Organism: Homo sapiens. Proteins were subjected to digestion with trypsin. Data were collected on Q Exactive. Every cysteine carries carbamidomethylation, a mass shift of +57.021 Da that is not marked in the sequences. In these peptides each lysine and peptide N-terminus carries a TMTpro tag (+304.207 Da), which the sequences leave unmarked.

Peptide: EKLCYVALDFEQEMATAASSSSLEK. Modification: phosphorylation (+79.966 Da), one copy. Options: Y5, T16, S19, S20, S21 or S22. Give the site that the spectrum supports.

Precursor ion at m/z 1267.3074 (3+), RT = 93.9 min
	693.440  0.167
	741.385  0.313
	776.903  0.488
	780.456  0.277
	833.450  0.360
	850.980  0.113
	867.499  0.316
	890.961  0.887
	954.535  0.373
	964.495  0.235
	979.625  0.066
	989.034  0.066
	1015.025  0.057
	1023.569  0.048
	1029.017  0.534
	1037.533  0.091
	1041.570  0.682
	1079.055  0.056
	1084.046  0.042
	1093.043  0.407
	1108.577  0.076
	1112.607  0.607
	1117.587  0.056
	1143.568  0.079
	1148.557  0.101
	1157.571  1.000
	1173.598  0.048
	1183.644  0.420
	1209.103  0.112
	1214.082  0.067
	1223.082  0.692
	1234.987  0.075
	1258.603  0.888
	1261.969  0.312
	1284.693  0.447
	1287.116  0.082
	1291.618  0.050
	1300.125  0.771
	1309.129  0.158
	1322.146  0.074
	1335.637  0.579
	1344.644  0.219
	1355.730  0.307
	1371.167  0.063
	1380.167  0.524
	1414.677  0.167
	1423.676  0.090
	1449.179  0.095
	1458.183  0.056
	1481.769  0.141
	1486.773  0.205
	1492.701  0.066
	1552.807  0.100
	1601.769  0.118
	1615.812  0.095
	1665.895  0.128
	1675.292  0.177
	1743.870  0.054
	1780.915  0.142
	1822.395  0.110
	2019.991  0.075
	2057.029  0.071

Modification at Y5 explains b9^2 at 890.961, b13^2 at 1157.571 and b15^2 at 1258.603; modification at T16 does not. Y5, not S19, is consistent with b9^2 at 890.961, b13^2 at 1157.571 and b15^2 at 1258.603. Looking at b9^2 at 890.961, b13^2 at 1157.571 and b15^2 at 1258.603, the match is with Y5, not with S20. Localized to Y5: EKLCY[Phospho]VALDFEQEMATAASSSSLEK.

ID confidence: 98%
Peaks accounted for:
* 693.440 = y3
* 741.385 = b6^2
* 776.903 = b7^2
* 833.450 = b8^2
* 867.499 = y5
* 890.961 = b9^2
* 954.535 = y6
* 964.495 = b10^2
* 1023.569 = y7-H2O
* 1029.017 = b11^2
* 1041.570 = y7
* 1084.046 = b12-H2O^2
* 1093.043 = b12^2
* 1112.607 = y8
* 1148.557 = b13-H2O^2
* 1157.571 = b13^2
* 1183.644 = y9
* 1214.082 = b14-H2O^2
* 1223.082 = b14^2
* 1258.603 = b15^2
* 1284.693 = y10
* 1300.125 = b16-H2O^2
* 1309.129 = b16^2
* 1335.637 = b17-H2O^2
* 1344.644 = b17^2
* 1355.730 = y11
* 1371.167 = b18-H2O^2
* 1380.167 = b18^2
* 1414.677 = b19-H2O^2
* 1423.676 = b19^2
* 1458.183 = b20-H2O^2
* 1481.769 = b6
* 1486.773 = y12
* 1552.807 = b7
* 1601.769 = b23-H2O^2
* 1615.812 = y13
* 1665.895 = b8
* 1675.292 = b24^2
* 1743.870 = y14
* 1780.915 = b9
* 2019.991 = y16
* 2057.029 = b11